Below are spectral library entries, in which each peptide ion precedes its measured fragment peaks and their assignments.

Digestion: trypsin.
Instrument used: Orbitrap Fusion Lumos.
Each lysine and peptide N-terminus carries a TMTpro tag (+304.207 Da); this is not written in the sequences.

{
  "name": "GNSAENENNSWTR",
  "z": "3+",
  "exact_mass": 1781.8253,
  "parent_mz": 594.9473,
  "data": {"175.12": [203, "y1"], "226.08": 135, "226.82": 996, "230.17": 130, "262.15": 461, "273.15": 314, "276.17": [117, "y2"], "285.01": 181, "287.01": 140, "299.06": 193, "301.06": 97, "305.21": [88, "whole tag"], "308.13": 62, "308.67": 93, "338.39": 74, "355.07": 376, "357.07": 514, "362.23": [114, "b1"], "374.18": 69, "448.28": [82, "a2"], "451.32": 75, "461.30": 77, "462.24": [194, "y3"], "476.28": [435, "b2"], "477.04": 87, "485.30": 70, "535.32": [214, "a3"], "545.30": [500, "b3-H2O"], "549.28": [274, "y4"], "561.86": 191, "562.86": 999, "563.31": [958, "b3"], "588.65": 310, "606.35": [216, "a4"], "616.34": [176, "b4-H2O"], "634.35": [563, "b4"], "638.41": 74, "663.32": [292, "y5"], "745.36": 97, "751.89": 198, "760.40": 150, "760.89": 429, "763.39": [337, "b5"], "777.37": [522, "y6"], "906.41": [151, "y7"], "963.58": 94, "964.58": 106, "965.58": 210, "967.59": 227, "969.60": 157, "1003.42": [139, "y8-NH3"], "1020.45": [220, "y8"], "1033.59": 148, "1132.48": 129, "1133.45": 83, "1149.49": [114, "y9"], "1150.50": [125, "y9 iso1"], "1280.64": 79, "1537.63": 78, "1595.79": 71, "1673.69": 74}
}
Estimated confidence: confident, 99%